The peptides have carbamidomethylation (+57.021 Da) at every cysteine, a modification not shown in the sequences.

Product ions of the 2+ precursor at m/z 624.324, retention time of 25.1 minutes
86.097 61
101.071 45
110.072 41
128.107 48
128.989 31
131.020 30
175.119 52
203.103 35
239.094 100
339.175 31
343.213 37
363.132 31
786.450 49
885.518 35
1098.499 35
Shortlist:
- M(ox)SQVIQQELR	90%
Bonds covered: 3 of 9
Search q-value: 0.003
Peak identities:
imm. L/I: 86.10
imm. Q: 101.07
y1: 175.12
b3: 363.13
y6: 786.45
y7: 885.52

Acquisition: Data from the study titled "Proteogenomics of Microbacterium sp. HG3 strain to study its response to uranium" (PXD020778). The sample was taken from Microbacterium sp. The sample: strain: HG3. Proteolytic enzyme: trypsin. Tandem mass spectra were obtained on Q Exactive HF.